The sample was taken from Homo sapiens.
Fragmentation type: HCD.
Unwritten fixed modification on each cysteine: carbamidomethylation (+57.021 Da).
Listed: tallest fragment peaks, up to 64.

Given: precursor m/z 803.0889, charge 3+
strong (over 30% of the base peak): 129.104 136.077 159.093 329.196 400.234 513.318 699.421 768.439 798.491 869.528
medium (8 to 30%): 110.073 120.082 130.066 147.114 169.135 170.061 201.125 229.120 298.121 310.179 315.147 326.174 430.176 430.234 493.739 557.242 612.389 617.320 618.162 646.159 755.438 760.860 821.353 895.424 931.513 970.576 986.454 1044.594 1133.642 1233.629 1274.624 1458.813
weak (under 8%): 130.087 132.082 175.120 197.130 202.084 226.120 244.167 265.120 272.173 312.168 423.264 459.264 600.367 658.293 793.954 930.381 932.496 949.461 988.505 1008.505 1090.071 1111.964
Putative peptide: VEWQDYKPVEYTAVSVLAGPR, probability 0.99
Modified residues: none; Monoisotopic mass: 2406.2220 Da; Error: +9.5 ppm; Matched intensity: 62%; Backbone bonds with an ion: 15 of 20; Source protein: ADP-ribose pyrophosphatase, mitochondrial (NUDT9, Q9BW91); Species: Homo sapiens; Observed mass: 2406.245 Da
Marked peaks: {"Y immonium": 136.077, "W immonium": 159.093, "internal PV-CO": 169.135, "y1": 175.120, "internal PV": 197.130, "a2": 201.125, "internal AGP": 226.120, "b2": 229.120, "internal YT": 265.120, "y2": 272.173, "y3-NH3": 312.168, "internal WQ": 315.147, "internal PVE": 326.174, "y3": 329.196, "y4": 400.234, "internal WQD": 430.176, "y5": 513.318, "y6": 612.389, "b5": 658.293, "y7": 699.421, "b12-H2O++": 760.860, "y15++": 793.954, "y8": 798.491, "b6": 821.353, "y9": 869.528, "y10": 970.576, "y19++": 1090.071, "y11": 1133.642, "b10": 1274.624, "y14": 1458.813}